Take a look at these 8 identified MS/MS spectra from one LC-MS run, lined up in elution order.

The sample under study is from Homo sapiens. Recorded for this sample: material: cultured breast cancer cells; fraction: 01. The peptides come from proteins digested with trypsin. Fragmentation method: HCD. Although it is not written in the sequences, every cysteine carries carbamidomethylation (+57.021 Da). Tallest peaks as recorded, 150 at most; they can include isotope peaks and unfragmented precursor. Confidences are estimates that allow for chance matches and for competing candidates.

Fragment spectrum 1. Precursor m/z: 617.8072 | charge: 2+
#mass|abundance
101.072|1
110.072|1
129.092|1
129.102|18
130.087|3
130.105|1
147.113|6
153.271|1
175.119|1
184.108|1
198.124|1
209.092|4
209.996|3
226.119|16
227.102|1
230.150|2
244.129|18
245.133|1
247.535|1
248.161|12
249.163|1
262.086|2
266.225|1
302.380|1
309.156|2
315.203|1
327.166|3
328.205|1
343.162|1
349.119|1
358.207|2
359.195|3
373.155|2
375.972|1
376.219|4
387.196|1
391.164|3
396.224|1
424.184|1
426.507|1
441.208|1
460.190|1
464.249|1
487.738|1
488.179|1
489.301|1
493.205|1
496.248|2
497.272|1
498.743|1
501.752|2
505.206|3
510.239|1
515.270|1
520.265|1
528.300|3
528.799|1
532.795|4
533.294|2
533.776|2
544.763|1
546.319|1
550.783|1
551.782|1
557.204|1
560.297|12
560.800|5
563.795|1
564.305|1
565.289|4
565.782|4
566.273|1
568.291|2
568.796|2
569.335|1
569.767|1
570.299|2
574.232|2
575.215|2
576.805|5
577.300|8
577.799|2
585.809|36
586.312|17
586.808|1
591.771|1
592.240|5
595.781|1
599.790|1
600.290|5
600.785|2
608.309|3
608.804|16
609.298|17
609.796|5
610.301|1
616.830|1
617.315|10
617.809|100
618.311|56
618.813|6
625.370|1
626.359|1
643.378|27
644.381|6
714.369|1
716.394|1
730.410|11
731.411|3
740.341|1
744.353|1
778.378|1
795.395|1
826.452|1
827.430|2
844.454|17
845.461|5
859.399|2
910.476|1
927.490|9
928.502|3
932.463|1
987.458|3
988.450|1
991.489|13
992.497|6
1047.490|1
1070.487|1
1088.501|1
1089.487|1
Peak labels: y1 = 147.113, y2 = 248.161, y3 = 376.219, y4 = 489.301, y5 = 546.319, y6 = 643.378, y7 = 730.410, y8 = 844.454, y9 = 991.489, y9^2 = 496.248, y10^2 = 560.297, b2 = 244.129, b3 = 391.164, b4 = 505.206, b5 = 592.240, b8 = 859.399, b9 = 987.458, b10 = 1088.501, y1-18 = 129.102, y1-17 = 130.087, y2-18 = 230.150, y3-18 = 358.207, y3-17 = 359.195, y6-18 = 625.370, y8-17 = 827.430, y9-64 = 927.490, y9-64^2 = 464.249, y9-17^2 = 487.738, y10-64^2 = 528.300, y10-17^2 = 551.782, b2-18 = 226.119, b2-17 = 227.102, b3-64 = 327.166, b3-18 = 373.155, b4-64 = 441.208, b4-17 = 488.179, b5-18 = 574.232, b5-17 = 575.215, b8-64 = 795.395, b10-18 = 1070.487, p-64^2 = 585.809, p-18^2 = 608.804, p-17^2 = 609.298, p^2 = 617.809, M(ox)N internal = 262.086, M(ox)NS internal = 349.119, PGLQ internal = 396.224, PGLQT internal = 497.272, imm Q = 101.072, y1-18 isotope = 130.105, b2 isotope = 245.133, y2 isotope = 249.163, y10-64^2 isotope = 528.799, y10^2 isotope = 560.800, p-64^2 isotope = 586.312, p-17^2 isotope = 609.796, p-17^2 2nd isotope = 610.301, p^2 isotope = 618.311, p^2 2nd isotope = 618.813, y6 isotope = 644.381, y7 isotope = 731.411, y8 isotope = 845.461, y9 isotope = 992.497
Match: DKM(ox)NSPGLQTK
Match probability: 99%
Alternatives: n/a
Elemental formula: C50H87N15O19S
Bond coverage: 10 of 10

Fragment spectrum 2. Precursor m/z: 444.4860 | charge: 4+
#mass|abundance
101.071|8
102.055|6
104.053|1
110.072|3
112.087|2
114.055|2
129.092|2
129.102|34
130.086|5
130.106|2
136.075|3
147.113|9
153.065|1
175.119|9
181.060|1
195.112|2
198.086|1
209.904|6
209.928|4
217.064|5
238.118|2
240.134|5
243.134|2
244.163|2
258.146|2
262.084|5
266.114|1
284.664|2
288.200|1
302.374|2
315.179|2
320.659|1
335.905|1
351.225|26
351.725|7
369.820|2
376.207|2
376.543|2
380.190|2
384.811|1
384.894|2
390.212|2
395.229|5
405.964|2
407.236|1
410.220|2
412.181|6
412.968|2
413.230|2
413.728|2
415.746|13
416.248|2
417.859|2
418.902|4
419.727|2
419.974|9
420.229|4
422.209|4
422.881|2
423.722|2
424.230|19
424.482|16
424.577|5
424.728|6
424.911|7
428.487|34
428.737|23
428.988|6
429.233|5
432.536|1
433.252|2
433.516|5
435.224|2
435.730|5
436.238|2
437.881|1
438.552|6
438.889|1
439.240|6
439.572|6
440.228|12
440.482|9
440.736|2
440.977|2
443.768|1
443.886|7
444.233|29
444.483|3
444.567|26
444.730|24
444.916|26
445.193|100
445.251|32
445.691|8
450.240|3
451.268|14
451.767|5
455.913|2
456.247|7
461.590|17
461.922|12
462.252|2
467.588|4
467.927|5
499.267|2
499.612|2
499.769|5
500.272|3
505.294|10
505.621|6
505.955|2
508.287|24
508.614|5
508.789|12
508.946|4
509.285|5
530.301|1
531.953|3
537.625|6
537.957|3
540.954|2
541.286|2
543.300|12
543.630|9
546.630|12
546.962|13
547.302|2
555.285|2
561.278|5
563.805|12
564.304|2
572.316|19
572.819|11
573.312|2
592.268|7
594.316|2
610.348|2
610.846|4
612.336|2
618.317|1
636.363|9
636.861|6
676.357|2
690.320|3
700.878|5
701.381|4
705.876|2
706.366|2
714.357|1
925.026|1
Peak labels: y1 = 175.119, y5^2 = 351.225, y6^2 = 415.746, y7^2 = 451.268, y8^2 = 508.287, y9^2 = 572.316, y10^2 = 636.363, y10^3 = 424.577, y11^2 = 700.878, y11^3 = 467.588, y12^3 = 505.294, y13^3 = 543.300, b2 = 262.084, y6-17^2 = 407.236, y8-17^2 = 499.769, y9-17^2 = 563.805, b2-64 = 198.086, p-64^4 = 428.487, p-17^4 = 440.228, p^4 = 444.483, imm Q = 101.071, imm E = 102.055, imm M = 104.053, imm R-17 = 112.087, y5^2 isotope = 351.725, y6^2 isotope = 416.248, y10^3 isotope = 424.911, p-64^4 isotope = 428.737, p-64^4 2nd isotope = 428.988, p-17^4 isotope = 440.482, p-17^4 2nd isotope = 440.736, y7^2 isotope = 451.767, y8-17^2 isotope = 500.272, y8^2 isotope = 508.789, y13^3 isotope = 543.630, y9-17^2 isotope = 564.304, y9^2 isotope = 572.819, y10^2 isotope = 636.861, y11^2 isotope = 701.381
Match: M(ox)NLEKQNAELRKER
Match probability: 99%
Alternatives: n/a
Elemental formula: C72H127N25O25S
Bond coverage: 10 of 13

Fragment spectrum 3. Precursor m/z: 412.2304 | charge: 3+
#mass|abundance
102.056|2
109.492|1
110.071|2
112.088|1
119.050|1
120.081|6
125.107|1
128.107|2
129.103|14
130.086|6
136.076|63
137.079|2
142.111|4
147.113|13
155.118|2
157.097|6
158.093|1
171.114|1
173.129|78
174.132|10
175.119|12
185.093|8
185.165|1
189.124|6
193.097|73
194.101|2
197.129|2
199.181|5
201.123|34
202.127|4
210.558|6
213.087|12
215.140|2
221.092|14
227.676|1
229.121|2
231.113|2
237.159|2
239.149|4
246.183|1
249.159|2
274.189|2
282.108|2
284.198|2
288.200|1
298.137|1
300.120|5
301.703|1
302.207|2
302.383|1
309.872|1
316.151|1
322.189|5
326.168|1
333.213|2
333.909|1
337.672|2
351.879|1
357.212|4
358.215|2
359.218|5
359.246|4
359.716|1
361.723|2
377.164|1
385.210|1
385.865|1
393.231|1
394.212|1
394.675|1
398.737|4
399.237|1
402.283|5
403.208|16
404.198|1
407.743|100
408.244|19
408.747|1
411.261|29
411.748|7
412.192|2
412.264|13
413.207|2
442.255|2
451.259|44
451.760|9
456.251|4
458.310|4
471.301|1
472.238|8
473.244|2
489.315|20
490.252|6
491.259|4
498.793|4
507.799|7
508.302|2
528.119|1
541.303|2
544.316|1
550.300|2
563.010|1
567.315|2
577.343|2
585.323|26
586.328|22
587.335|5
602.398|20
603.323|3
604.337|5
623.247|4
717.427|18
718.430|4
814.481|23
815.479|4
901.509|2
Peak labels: y1 = 175.119, y2 = 274.189, y3 = 402.283, y4 = 489.315, y5 = 602.398, y5^2 = 301.703, y6 = 717.427, y6^2 = 359.218, y7 = 814.481, y7^2 = 407.743, y8 = 901.509, y8^2 = 451.259, y9^2 = 507.799, b2 = 221.092, y1-17 = 158.093, y4-18 = 471.301, y7-18^2 = 398.737, y8-18^2 = 442.255, y9-18^2 = 498.793, a2 = 193.097, SP-28 internal = 157.097, LS-28 internal = 173.129, SP internal = 185.093, LS internal = 201.123, PD internal = 213.087, DL internal = 229.121, SPD-18 internal = 282.108, SPD internal = 300.120, DLS internal = 316.151, PDL internal = 326.168, LSPD internal = 413.207, imm R-17 = 112.088, imm Y = 136.076, imm Y isotope = 137.079, LS-28 internal isotope = 174.132, a2 isotope = 194.101, LS internal isotope = 202.127, y6^2 isotope = 359.716, y7-18^2 isotope = 399.237, y7^2 isotope = 408.244, y7^2 2nd isotope = 408.747, y8^2 isotope = 451.760, y9^2 isotope = 508.302, y6 isotope = 718.430, y7 isotope = 815.479
Match: GYLSPDLSKVR
Match probability: 99%
Alternatives: n/a
Elemental formula: C55H91N15O17
Bond coverage: 9 of 10

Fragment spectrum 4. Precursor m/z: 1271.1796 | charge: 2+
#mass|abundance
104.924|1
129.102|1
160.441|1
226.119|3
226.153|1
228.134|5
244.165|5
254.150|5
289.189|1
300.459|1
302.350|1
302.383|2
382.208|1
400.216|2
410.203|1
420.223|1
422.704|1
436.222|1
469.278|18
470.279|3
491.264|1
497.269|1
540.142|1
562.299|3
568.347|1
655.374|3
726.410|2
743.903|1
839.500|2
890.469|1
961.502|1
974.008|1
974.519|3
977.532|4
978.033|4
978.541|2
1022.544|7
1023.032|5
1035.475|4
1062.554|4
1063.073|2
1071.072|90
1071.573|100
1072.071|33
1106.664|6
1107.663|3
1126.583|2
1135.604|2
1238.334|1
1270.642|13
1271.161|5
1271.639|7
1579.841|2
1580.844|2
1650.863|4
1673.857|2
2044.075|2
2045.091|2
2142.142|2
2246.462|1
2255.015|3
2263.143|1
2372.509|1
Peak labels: y2 = 244.165, y4 = 469.278, y5 = 568.347, y6 = 655.374, y7 = 726.410, y8 = 839.500, y11 = 1106.664, y16 = 1579.841, y17 = 1650.863, y20^2 = 974.008, y21 = 2044.075, y21^2 = 1022.544, y22^2 = 1071.072, b4 = 400.216, b5 = 497.269, b9 = 890.469, b10 = 961.502, y1-18 = 129.102, y2-18 = 226.153, y22-17^2 = 1062.554, y23-17^2 = 1126.583, b3-18 = 254.150, b4-18 = 382.208, QP internal = 226.119, VQ internal = 228.134, QPPP internal = 420.223, PPPQA internal = 491.264, PPPQAA internal = 562.299, y4 isotope = 470.279, y20^2 isotope = 974.519, y22^2 isotope = 1071.573, y22^2 2nd isotope = 1072.071, y11 isotope = 1107.663, y16 isotope = 1580.844, y21 isotope = 2045.091
Match: ATVQPPPQAAGSSNQPGLLASVPQPK at M+1
Match probability: 90%
Alternatives: n/a
Elemental formula: C111H182N32O36
Bond coverage: 12 of 25

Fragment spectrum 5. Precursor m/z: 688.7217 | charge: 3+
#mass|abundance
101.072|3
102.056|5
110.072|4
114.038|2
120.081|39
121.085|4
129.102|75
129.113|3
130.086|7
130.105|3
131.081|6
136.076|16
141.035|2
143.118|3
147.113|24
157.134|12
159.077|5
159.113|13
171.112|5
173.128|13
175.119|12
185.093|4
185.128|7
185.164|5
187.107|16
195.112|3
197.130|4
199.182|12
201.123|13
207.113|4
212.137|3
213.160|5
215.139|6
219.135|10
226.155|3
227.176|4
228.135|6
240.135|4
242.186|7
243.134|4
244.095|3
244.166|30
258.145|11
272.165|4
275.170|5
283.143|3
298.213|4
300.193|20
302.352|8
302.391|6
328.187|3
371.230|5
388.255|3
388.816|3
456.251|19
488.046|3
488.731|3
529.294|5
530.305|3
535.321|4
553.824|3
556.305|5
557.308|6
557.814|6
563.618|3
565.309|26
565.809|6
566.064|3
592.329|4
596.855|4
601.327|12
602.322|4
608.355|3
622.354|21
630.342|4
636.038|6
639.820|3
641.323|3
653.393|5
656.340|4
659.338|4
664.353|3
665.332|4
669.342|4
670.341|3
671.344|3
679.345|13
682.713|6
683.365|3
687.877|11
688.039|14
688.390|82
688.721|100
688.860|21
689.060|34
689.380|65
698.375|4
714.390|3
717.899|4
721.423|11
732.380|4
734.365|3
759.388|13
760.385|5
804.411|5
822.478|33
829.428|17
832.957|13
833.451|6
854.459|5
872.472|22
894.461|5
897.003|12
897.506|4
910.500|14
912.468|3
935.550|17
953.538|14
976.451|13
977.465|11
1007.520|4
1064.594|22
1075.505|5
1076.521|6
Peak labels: y1 = 147.113, y2 = 275.170, y3 = 388.255, y4 = 535.321, y5 = 622.354, y6 = 721.423, y7 = 822.478, y8 = 935.550, y9 = 1064.594, y10^2 = 596.855, y11^2 = 653.393, y12^2 = 717.899, y14^2 = 832.957, y15^2 = 897.003, y16^2 = 953.538, y16^3 = 636.038, b2 = 159.077, b3 = 272.165, b5 = 529.294, b6 = 630.342, b7 = 759.388, b8 = 872.472, b10^2 = 565.309, y1-18 = 129.102, y1-17 = 130.086, y2-17 = 258.145, y3-17 = 371.230, b8-18 = 854.459, b10-18^2 = 556.305, a2 = 131.081, a3 = 244.166, p-18^3 = 682.713, p^3 = 688.721, AL-28 internal = 157.134, VS-28 internal = 159.113, TV-28 internal = 173.128, AL internal = 185.128, VS internal = 187.107, TV internal = 201.123, IT internal = 215.139, LK internal = 242.186, EI internal = 243.134, imm Q = 101.072, imm E = 102.056, imm F = 120.081, imm F isotope = 121.085, y1-18 isotope = 130.105, b10^2 isotope = 565.809, p^3 isotope = 689.060, b7 isotope = 760.385, y14^2 isotope = 833.451, y15^2 isotope = 897.506
Match: SALKETEIKEITVSFLQK
Match probability: 99%
Alternatives: n/a
Elemental formula: C93H158N22O30
Bond coverage: 16 of 17

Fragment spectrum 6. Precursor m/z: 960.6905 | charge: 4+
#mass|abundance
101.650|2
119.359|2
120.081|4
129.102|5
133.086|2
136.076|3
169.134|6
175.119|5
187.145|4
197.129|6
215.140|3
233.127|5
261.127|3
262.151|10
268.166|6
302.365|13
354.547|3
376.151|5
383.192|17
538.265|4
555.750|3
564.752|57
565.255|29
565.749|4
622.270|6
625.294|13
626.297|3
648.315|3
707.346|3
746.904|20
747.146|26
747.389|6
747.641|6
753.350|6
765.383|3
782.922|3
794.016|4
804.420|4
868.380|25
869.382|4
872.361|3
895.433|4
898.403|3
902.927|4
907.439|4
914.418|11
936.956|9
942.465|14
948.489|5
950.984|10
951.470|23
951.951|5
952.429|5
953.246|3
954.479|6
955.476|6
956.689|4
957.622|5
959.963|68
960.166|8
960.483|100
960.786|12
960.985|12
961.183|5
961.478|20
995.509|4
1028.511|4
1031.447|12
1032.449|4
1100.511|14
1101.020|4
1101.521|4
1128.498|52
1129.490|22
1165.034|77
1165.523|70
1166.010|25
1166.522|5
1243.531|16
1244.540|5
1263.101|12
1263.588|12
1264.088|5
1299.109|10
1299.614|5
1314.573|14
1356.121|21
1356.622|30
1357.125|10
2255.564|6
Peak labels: y1 = 175.119, y2 = 262.151, y4 = 538.265, y5 = 625.294, y6 = 753.350, y7 = 868.380, y8 = 1031.447, y9 = 1128.498, y9^2 = 564.752, y10 = 1243.531, y10^2 = 622.270, y11 = 1314.573, b2 = 215.140, b17^2 = 936.956, b20^2 = 1100.511, b21^2 = 1165.034, b23^2 = 1263.101, b25^2 = 1356.121, y9-18^2 = 555.750, b2-18 = 197.129, b3-18 = 268.166, a2 = 187.145, DPY internal = 376.151, PVAD internal = 383.192, imm F = 120.081, imm Y = 136.076, y9^2 isotope = 565.255, y5 isotope = 626.297, y7 isotope = 869.382, y8 isotope = 1032.449, b20^2 isotope = 1101.020, b20^2 2nd isotope = 1101.521, y10 isotope = 1244.540, b25^2 isotope = 1356.622, b25^2 2nd isotope = 1357.125
Match: ITAAQALAHAYFAQYHDPDDEPVADPYDQSFESR at M+1
Match probability: 90%
Alternatives: n/a
Elemental formula: C171H240N44O58
Bond coverage: 14 of 33

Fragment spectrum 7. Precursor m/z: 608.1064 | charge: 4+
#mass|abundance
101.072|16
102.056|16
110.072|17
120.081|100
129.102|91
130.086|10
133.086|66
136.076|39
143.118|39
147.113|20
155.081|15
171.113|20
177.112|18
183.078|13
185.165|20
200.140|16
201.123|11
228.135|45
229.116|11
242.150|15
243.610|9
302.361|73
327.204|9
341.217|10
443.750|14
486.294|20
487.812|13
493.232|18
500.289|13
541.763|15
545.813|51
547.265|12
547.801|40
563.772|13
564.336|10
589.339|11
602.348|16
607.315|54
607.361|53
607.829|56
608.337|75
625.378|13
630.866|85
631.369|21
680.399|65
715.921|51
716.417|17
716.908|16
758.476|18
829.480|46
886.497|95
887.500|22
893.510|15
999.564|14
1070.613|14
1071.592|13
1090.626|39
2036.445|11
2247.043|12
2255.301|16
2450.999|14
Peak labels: y1 = 147.113, y7 = 758.476, y11 = 1090.626, y11^2 = 545.813, y12^2 = 602.348, y13^2 = 630.866, y14^2 = 680.399, y15^2 = 715.921, b2 = 171.113, b6 = 625.378, b8 = 829.480, b9 = 886.497, b9^2 = 443.750, b10 = 999.564, b10^2 = 500.289, b11 = 1070.613, y1-18 = 129.102, y1-17 = 130.086, a2 = 143.118, AK internal = 200.140, EV-28 internal = 201.123, GGL internal = 228.135, EV internal = 229.116, GLA internal = 242.150, VGLG internal = 327.204, GLAV internal = 341.217, imm E = 102.056, imm F = 120.081, y13^2 isotope = 631.369, y15^2 isotope = 716.417, b9 isotope = 887.500
Match: IGRLANFGGLAVGLGFGALAEVAKK
Match probability: 90%
Alternatives: n/a
Elemental formula: C112H185N31O29
Bond coverage: 11 of 24

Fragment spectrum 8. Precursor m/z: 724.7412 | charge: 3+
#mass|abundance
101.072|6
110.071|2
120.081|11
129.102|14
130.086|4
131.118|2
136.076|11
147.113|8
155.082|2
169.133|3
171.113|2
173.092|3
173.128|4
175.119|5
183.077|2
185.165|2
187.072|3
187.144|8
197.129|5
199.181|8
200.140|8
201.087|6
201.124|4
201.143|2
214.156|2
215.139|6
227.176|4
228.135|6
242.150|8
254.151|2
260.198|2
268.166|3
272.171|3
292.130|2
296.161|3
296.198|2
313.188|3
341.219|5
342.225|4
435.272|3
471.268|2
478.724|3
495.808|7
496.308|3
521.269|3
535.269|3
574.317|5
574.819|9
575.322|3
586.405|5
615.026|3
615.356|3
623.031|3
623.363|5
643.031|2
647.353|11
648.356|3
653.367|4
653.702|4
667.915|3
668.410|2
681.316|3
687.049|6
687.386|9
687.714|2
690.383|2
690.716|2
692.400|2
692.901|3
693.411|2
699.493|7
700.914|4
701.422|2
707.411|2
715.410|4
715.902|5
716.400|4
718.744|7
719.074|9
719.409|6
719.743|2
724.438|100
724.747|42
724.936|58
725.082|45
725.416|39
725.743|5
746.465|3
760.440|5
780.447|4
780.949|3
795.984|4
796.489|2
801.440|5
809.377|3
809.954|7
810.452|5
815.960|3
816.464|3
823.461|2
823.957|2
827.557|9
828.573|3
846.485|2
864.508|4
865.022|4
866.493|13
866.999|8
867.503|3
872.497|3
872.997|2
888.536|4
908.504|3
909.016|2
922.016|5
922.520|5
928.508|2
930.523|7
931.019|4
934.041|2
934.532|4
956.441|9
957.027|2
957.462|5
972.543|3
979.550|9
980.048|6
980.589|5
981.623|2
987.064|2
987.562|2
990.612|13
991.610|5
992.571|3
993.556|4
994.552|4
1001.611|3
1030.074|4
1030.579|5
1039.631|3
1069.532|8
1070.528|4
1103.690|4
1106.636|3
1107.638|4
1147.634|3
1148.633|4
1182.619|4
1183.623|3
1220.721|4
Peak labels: y1 = 147.113, y2 = 260.198, y5 = 586.405, y6 = 699.493, y7 = 827.557, y8 = 990.612, y8^2 = 495.808, y9 = 1103.690, y12^2 = 746.465, y13^2 = 795.984, y14^2 = 864.508, y15^2 = 922.016, y15^3 = 615.026, y16^2 = 979.550, y16^3 = 653.367, y17^2 = 1030.074, y17^3 = 687.049, b2 = 215.139, b6 = 681.316, b7 = 809.377, b8 = 956.441, b8^2 = 478.724, b9 = 1069.532, b9^2 = 535.269, b10 = 1182.619, b15^2 = 928.508, b16^2 = 957.027, y1-18 = 129.102, y1-17 = 130.086, b2-18 = 197.129, a2 = 187.144, p-18^3 = 718.744, p^3 = 724.747, imm Q = 101.072, imm H = 110.071, imm F = 120.081, imm Y = 136.076, y8^2 isotope = 496.308, y15^3 isotope = 615.356, y16^3 isotope = 653.702, y17^3 isotope = 687.386, y17^3 2nd isotope = 687.714, p-18^3 isotope = 719.074, p-18^3 2nd isotope = 719.409, p-18^3 3rd isotope = 719.743, p^3 isotope = 725.082, p^3 2nd isotope = 725.416, y13^2 isotope = 796.489, y15^2 isotope = 922.520, y16^2 isotope = 980.048, y8 isotope = 991.610, y17^2 isotope = 1030.579, b9 isotope = 1070.528, b10 isotope = 1183.623
Match: LTDDHVQFLIYQILRGLK
Match probability: 99%
Alternatives: n/a
Elemental formula: C101H162N26O27
Bond coverage: 16 of 17